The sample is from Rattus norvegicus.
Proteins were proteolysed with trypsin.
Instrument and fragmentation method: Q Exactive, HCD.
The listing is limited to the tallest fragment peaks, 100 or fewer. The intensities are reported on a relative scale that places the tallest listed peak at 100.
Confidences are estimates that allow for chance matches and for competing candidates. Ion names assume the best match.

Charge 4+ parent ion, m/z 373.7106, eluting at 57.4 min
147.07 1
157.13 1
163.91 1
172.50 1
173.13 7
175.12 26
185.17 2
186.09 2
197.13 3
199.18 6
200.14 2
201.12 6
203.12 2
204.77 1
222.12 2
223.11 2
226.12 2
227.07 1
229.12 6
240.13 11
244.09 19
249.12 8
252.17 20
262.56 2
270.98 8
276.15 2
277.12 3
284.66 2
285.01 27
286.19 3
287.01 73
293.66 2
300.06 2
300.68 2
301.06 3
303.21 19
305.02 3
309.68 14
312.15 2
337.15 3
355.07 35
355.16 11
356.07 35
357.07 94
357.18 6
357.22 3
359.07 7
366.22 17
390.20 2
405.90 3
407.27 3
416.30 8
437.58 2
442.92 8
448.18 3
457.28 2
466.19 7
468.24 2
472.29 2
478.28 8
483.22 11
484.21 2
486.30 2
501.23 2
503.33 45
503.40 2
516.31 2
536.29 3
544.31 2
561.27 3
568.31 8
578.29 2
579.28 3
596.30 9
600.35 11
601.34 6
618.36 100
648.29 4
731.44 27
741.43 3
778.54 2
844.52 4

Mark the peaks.
175.12 y1 +R; 303.21 y2 +K; 416.30 y3 +L; 503.33 y4 +S; 252.17 y4(2+); 618.36 y5 +D; 309.68 y5(2+); 731.44 y6 +I; 366.22 y6(2+); 844.52 y7 +I; 544.31 y9(2+) +DQ; 405.90 y10(3+) +K; 277.12 b2 +FE; 648.29 b5 +KDQ; 286.19 y2-NH3; 200.14 y3-NH3(2+); 486.30 y4-NH3; 600.35 y5-H2O; 601.34 y5-NH3; 300.68 y5-H2O(2+); 357.22 y6-H2O(2+); 478.28 y8-NH3(2+); 249.12 a2; 173.13 internal-SL-CO; 201.12 internal-SL; 229.12 internal-ID; 244.09 internal-DQ; 357.18 internal-DQI; 501.23 internal-EKDQ

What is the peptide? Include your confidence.
FEKDQIIDSLKR, 99%

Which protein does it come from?
SCY1-like protein 2 (Scyl2, A0A0G2JVC2), residues 77 to 88; the same sequence is also encoded elsewhere (other genes: 1).

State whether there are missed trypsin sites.
Cleavage was missed after K3 and K11, for a total of 2.

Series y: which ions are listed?
y1, y2, y3, y4, y5, y6, y7, y9 and y10.

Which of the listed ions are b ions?
b2 and b5.